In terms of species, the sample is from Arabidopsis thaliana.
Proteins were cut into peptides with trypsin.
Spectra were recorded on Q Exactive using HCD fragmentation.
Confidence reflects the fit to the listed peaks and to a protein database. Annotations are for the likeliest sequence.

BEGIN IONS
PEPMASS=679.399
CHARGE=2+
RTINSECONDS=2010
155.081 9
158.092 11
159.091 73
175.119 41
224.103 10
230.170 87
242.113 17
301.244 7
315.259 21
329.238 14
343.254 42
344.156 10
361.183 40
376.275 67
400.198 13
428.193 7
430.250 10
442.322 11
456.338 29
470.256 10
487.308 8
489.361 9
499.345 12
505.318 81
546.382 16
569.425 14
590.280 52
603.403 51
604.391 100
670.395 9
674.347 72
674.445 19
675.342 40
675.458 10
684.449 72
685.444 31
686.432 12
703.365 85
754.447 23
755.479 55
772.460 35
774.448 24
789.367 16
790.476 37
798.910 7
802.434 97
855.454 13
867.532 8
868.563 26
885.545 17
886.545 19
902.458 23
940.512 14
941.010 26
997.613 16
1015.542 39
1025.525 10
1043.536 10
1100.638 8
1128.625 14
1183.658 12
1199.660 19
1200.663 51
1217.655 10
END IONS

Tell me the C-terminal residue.
The residue is arginine (R).

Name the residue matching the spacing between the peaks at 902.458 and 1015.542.
The residue matching the gap of 113.084 is leucine or isoleucine (L/I), residue mass 113.084.

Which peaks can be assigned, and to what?
175.12 is y1 +R | 361.18 is y3 +GE | 674.35 is y6 +AIE | 789.37 is y7 +D | 902.46 is y8 +L | 1015.54 is y9 +L | 343.25 is b1 +[TMT6plex]-L | 456.34 is b2 +L | 569.43 is b3 +L | 684.45 is b4 +D | 755.48 is b5 +A | 868.56 is b6 +I | 997.61 is b7 +E | 158.09 is y1-NH3 | 344.16 is y3-NH3 | 315.26 is a1 | 670.40 is p-H2O^2 | 230.17 is whole tag

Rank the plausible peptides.
1) [TMT6plex]-LLLDAIEGER (confident)